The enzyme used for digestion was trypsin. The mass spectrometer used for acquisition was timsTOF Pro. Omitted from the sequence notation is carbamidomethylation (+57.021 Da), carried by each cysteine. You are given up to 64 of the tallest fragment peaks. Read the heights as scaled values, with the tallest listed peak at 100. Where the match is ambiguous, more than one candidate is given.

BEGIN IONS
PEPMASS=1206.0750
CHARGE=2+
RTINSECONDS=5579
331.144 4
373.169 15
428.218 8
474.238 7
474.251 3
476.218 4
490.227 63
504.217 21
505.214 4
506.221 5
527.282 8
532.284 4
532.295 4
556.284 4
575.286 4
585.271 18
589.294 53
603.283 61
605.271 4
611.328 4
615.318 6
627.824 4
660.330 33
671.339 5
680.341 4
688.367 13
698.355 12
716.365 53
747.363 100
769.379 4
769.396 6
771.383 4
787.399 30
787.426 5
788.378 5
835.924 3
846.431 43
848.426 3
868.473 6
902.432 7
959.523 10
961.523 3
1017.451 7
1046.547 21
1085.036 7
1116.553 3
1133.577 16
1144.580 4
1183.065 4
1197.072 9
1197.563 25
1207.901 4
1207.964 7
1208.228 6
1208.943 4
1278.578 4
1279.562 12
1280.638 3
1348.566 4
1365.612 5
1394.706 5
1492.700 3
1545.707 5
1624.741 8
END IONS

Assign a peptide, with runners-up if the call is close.
TAAEMVLADDNFSSIVSAVEEGR, probability 0.99

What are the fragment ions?
m/z 373.17: b4
m/z 476.22: a5
m/z 490.23: y4
m/z 504.22: b5
m/z 575.29: a6
m/z 585.27: b6-H2O
m/z 589.29: y5
m/z 603.28: b6
m/z 660.33: y6
m/z 688.37: a7
m/z 698.36: b7-H2O
m/z 716.37: b7
m/z 747.36: y7
m/z 769.40: b8-H2O
m/z 787.40: b8
m/z 846.43: y8
m/z 902.43: b9
m/z 959.52: y9
m/z 1017.45: b10
m/z 1046.55: y10
m/z 1116.55: y11-NH3
m/z 1133.58: y11
m/z 1197.07: prec-H2O++
m/z 1197.56: prec-NH3++
m/z 1278.58: b12
m/z 1280.64: y12
m/z 1348.57: b13-NH3
m/z 1365.61: b13
m/z 1394.71: y13
m/z 1492.70: y14-NH3
m/z 1624.74: y15

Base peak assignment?
Peak at m/z 747.363, assigned y7: the last 7 residues (SAVEEGR), charge 1+.

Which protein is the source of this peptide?
Calcium-transporting ATPase (EDS130_LOCUS19693, A0A814NPH3, Adineta ricciae), residues 767 to 789 (other genes whose proteins hold it: 1).